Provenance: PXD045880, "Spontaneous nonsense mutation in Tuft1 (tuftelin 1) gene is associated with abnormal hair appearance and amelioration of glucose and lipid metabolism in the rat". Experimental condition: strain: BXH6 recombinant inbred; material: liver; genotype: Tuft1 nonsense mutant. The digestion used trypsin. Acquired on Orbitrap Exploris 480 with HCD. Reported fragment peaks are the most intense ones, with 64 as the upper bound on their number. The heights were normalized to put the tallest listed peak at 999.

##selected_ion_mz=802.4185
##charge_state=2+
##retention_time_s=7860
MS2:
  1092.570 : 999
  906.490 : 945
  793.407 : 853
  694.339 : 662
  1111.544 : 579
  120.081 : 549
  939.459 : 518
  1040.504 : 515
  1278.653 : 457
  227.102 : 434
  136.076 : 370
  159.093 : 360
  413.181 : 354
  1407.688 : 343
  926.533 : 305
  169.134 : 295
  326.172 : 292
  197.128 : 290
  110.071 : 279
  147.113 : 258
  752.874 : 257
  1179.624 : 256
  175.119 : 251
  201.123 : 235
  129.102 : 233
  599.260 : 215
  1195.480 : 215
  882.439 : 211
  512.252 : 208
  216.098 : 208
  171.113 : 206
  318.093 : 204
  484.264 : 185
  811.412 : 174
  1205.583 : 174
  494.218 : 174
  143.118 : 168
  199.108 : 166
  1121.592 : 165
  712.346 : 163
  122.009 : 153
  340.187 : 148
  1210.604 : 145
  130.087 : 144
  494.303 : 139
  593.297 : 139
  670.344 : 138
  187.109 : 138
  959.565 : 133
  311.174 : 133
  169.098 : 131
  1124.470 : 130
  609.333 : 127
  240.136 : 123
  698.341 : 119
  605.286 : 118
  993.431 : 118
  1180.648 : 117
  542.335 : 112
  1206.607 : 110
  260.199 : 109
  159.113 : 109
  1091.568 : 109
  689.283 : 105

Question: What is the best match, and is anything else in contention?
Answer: VPEWWLVTVGC[Methylthio]IR
Confidence: high

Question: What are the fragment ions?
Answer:
  159.093 imm. W
  169.134 a2
  175.119 y1
  197.128 b2
  199.108 int(PE-28)
  201.123 int(VT)
  227.102 int(PE)
  326.172 b3
  413.181 int(PEW)
  494.218 y4
  512.252 b4
  593.297 y5
  599.260 int(PEWW)
  694.339 y6
  712.346 int(PEWWL)
  752.874 y12^2
  793.407 y7
  811.412 b6
  906.490 y8
  1092.570 y9
  1278.653 y10
  1407.688 y11